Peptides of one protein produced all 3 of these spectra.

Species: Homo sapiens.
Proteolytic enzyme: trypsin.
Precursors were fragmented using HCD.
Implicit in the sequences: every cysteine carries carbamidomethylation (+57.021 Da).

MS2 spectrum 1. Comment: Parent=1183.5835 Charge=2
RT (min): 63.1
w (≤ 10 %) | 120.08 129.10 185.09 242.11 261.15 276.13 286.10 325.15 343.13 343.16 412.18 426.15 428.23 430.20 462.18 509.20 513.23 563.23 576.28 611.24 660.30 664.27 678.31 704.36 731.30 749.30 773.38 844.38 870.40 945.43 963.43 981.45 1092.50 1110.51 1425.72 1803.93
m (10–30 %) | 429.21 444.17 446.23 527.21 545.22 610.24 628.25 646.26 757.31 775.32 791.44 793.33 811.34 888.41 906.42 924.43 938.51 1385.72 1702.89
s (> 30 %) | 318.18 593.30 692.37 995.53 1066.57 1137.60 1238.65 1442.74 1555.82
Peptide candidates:
  DSTGTTTFLGFTAAGFVVFQGNK - 99%
Identified fragments:
- 120.08: immonium F
- 129.10: y1-H2O
- 261.15: y2
- 276.13: internal FQ
- 286.10: b3-H2O
- 318.18: y3
- 428.23: y4-H2O
- 429.21: y4-NH3
- 444.17: b5-H2O
- 446.23: y4
- 462.18: b5
- 545.22: b6-H2O
- 563.23: b6
- 576.28: y5-NH3
- 593.30: y5
- 646.26: b7-H2O
- 664.27: b7
- 692.37: y6
- 791.44: y7
- 811.34: b8
- 906.42: b9-H2O
- 924.43: b9
- 938.51: y8
- 963.43: b10-H2O
- 981.45: b10
- 995.53: y9
- 1066.57: y10
- 1110.51: b11-H2O
- 1137.60: y11
- 1238.65: y12
- 1385.72: y13
- 1425.72: y14-NH3
- 1442.74: y14
- 1555.82: y15
- 1702.89: y16
- 1803.93: y17

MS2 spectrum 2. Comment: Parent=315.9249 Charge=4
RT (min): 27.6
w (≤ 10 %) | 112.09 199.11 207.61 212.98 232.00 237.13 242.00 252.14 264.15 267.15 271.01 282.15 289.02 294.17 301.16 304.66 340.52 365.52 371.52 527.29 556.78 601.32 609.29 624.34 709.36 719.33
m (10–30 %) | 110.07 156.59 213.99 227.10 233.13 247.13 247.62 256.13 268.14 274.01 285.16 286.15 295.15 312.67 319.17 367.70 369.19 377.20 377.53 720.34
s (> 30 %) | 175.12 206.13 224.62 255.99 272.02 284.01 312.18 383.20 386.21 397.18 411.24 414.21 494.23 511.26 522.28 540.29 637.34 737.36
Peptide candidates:
  IQREPPEVHR - 99%
Identified fragments:
- 110.07: immonium H
- 112.09: immonium R-NH3
- 156.59: y2++
- 175.12: y1
- 199.11: internal EP-CO
- 206.13: y3++
- 227.10: internal EP
- 237.13: internal VH
- 264.15: b4++
- 268.14: internal RE-H2O
- 285.16: internal QR
- 286.15: internal RE
- 294.17: y2-H2O
- 295.15: y2-NH3
- 312.18: y2
- 312.67: b5++
- 319.17: y5++
- 340.52: y8+++
- 367.70: y6++
- 383.20: y9+++
- 411.24: y3
- 414.21: internal QRE
- 511.26: internal QREP
- 522.28: y4-H2O
- 527.29: b4
- 540.29: y4
- 624.34: b5
- 637.34: y5

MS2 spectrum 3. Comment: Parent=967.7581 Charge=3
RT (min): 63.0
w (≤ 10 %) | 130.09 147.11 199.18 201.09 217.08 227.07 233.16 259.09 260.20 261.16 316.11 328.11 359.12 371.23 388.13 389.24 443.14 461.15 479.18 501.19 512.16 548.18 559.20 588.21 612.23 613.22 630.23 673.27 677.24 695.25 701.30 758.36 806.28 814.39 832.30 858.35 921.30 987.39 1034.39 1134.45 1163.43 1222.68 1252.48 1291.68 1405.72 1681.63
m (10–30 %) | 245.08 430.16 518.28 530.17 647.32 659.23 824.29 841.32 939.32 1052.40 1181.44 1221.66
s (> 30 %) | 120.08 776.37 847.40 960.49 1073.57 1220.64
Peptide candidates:
  EDTDSFEDLEADENAFLIAEEEELK - 99%
Identified fragments:
- 120.08: immonium F
- 130.09: y1-NH3
- 147.11: y1
- 201.09: internal EA
- 217.08: a2
- 227.07: b2-H2O
- 233.16: internal FL-CO
- 245.08: b2
- 259.09: internal EE
- 260.20: y2
- 261.16: internal FL
- 316.11: internal EAD
- 328.11: b3-H2O
- 359.12: internal DEN
- 371.23: y3-H2O
- 388.13: internal EEE
- 389.24: y3
- 430.16: internal ADEN
- 443.14: b4-H2O
- 461.15: b4
- 479.18: internal DSFE
- 518.28: y4
- 530.17: b5-H2O
- 548.18: b5
- 647.32: y5
- 677.24: b6-H2O
- 695.25: b6
- 758.36: y6-H2O
- 776.37: y6
- 806.28: b7-H2O
- 824.29: b7
- 847.40: y7
- 921.30: b8-H2O
- 939.32: b8
- 960.49: y8
- 1034.39: b9-H2O
- 1052.40: b9
- 1073.57: y9
- 1163.43: b10-H2O
- 1181.44: b10
- 1220.64: y10
- 1252.48: b11
- 1291.68: y11
- 1405.72: y12
- 1681.63: b15

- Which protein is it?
  FERM domain-containing protein 3 (FRMD3, A2A2Y4).

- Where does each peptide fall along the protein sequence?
  DSTGTTTFLGFTAAGFVVFQGNK (229-251), IQREPPEVHR (348-357), EDTDSFEDLEADENAFLIAEEEELK (478-502).

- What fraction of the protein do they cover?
  covered=58; length=597 residues; coverage=10%